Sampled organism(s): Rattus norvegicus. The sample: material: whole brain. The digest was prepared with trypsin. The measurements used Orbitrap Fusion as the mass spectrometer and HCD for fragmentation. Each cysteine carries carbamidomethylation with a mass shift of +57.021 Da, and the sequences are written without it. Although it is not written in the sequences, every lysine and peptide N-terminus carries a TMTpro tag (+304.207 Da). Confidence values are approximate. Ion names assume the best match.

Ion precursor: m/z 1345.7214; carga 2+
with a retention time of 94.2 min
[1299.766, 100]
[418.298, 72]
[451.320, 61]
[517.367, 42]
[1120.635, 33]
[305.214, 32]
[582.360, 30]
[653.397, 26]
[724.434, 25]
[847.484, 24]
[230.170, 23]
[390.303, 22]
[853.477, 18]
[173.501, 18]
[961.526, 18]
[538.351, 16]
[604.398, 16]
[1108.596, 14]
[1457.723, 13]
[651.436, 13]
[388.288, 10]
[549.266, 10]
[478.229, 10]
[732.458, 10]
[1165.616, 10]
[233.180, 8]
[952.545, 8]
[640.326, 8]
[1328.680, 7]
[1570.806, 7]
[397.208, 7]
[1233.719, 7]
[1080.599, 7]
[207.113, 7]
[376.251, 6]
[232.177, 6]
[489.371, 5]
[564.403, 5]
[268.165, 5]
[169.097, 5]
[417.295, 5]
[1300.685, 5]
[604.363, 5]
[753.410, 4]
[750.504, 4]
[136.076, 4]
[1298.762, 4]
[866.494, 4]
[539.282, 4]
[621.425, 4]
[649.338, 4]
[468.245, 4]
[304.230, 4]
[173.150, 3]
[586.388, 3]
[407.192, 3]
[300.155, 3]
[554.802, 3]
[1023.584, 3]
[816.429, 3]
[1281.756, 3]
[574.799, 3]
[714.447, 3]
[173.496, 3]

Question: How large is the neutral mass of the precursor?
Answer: Computed: 2689.428 Da. Method: (m/z − 1.00728) × 2.

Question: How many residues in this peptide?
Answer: Residues: 19.

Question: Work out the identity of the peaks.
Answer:
* 136.076 = Y immonium
* 169.097 = int(PA)
* 268.165 = int(PAV)
* 300.155 = int(AVE)
* 305.214 = tag ion
* 390.303 = a1
* 397.208 = int(PAVE)
* 418.298 = b1
* 451.320 = y1
* 468.245 = int(PAVEA)
* 489.371 = a2
* 517.367 = b2
* 539.282 = int(PAVEAA)
* 582.360 = y2
* 586.388 = b3-H2O
* 604.398 = b3
* 653.397 = y3
* 714.447 = b4-H2O
* 724.434 = y4
* 732.458 = b4
* 847.484 = b5
* 853.477 = y5
* 952.545 = y6
* 961.526 = b6
* 1023.584 = y7
* 1080.599 = a7
* 1108.596 = b7
* 1120.635 = y8
* 1165.616 = b8
* 1233.719 = y9
* 1300.685 = a9
* 1328.680 = b9
* 1457.723 = b10
* 1570.806 = b11

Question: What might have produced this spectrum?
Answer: LVSQDNFGYELPAVEAAMK
Conf.: 99%
Runners-up: none